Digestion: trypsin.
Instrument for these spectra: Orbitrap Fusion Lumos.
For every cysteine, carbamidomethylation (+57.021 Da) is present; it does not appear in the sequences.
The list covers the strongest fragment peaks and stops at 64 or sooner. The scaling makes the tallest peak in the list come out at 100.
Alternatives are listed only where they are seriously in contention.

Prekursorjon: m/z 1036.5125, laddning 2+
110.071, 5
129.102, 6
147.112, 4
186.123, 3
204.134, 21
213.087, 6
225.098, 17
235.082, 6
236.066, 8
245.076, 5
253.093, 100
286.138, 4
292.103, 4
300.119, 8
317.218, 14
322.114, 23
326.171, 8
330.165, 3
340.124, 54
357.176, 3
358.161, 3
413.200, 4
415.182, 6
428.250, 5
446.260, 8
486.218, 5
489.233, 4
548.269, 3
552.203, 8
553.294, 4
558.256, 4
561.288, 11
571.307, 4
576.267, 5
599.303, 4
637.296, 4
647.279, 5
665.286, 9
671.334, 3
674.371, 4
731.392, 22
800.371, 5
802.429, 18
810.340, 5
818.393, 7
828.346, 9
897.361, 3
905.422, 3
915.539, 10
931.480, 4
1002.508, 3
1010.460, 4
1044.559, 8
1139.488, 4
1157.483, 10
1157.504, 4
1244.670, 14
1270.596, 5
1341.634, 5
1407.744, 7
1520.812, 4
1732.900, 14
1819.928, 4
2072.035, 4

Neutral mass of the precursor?
The m/z less the proton mass (1.00728), all multiplied by 2, is 2071.010 Da.

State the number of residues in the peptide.
It contains 19 residues.

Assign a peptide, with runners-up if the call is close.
{"DHSPDLYSLELAGLDEIGK": "99%"}

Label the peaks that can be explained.
imm H at 110.07; y1-H2O at 129.10; y1 at 147.11; y2-H2O at 186.12; y2 at 204.13; PD internal at 213.09; a2 at 225.10; b2-H2O at 235.08; DE internal at 245.08; b2 at 253.09; GLD internal at 286.14; SPD internal at 300.12; y3 at 317.22; b3-H2O at 322.11; PDL internal at 326.17; SLE internal at 330.17; b3 at 340.12; AGLD internal at 357.18; LDE internal at 358.16; SPDL internal at 413.20; GLDE internal at 415.18; y4-H2O at 428.25; y4 at 446.26; PDLY internal at 489.23; b5 at 552.20; y5 at 561.29; PDLYS internal at 576.27; a6 at 637.30; b6-H2O at 647.28; b6 at 665.29; y6 at 674.37; y7 at 731.39; y8 at 802.43; b7-H2O at 810.34; b7 at 828.35; b9-H2O at 1010.46; y10 at 1044.56; b10-H2O at 1139.49; b10 at 1157.50; y12 at 1244.67; b11 at 1270.60; b12 at 1341.63; y13 at 1407.74; y14 at 1520.81; y16 at 1732.90; y17 at 1819.93

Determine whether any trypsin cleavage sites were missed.
No.

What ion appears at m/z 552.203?
m/z 552.203 is identified as b5, representing the first 5 residues (DHSPD), charge 1+.

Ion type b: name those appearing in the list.
b2, b3, b5, b6, b7, b10, b11 and b12.